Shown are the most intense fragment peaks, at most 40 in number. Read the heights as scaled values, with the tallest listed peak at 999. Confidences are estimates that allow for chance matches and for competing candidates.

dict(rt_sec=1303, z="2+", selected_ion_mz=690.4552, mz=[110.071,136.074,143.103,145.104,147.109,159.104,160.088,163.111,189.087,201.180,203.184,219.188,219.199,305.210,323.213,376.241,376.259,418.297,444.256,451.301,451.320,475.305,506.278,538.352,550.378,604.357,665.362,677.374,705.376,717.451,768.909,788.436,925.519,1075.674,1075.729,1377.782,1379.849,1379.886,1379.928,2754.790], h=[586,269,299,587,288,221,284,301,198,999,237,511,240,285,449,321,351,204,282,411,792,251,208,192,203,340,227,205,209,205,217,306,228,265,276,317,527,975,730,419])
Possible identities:
1) [+304.2054]-LIADLVK[+304.2054]	30%
2) [+304.2054]-LAIDLVK[+304.2054]	25%
The fragments do not clearly separate these candidates.
Ion assignments (top candidate): y1 +K[+304.2054] = 451.320; y2 +V = 550.378; b1 +[+304.2054]-L = 418.297; b4 +IAD = 717.451; cleaved tag = 305.210

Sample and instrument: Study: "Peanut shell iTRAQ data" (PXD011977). The sample was sourced from Arachis hypogaea. Sample conditions: run type: fraction series; material: shell; extract: high-pH reversed-phase peptide fraction; itraq channels: mixed treatment conditions. Protease: trypsin. Spectra were acquired on TripleTOF 5600.